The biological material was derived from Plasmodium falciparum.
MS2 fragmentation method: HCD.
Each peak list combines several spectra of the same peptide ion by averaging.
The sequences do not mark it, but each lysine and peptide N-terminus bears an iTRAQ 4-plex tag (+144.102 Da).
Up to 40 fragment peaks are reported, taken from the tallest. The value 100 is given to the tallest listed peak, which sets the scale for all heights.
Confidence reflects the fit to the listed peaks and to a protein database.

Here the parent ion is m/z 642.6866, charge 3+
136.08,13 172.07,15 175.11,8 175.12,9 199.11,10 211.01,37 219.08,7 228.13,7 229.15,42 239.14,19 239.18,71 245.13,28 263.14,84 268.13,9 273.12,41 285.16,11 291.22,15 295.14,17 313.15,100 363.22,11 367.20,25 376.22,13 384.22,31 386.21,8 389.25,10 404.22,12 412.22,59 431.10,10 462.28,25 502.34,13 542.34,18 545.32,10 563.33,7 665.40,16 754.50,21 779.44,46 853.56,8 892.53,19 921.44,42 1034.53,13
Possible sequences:
1. FAVTQDDLINYLLTR: very strong
Formula: C85[13C]3H140N21[15N]O26
Monoisotopic mass: 1925.0380 Da
Bonds covered: 10 of 14
Peak annotations: 136.08 immonium Y, 175.12 y1+, 363.22 b2+, 389.25 y3+, 462.28 b3+, 502.34 y4+, 545.32 b4-H2O+, 563.33 b4+, 665.40 y5+, 779.44 y6+, 892.53 y7+, 921.44 b7+, 1034.53 b8+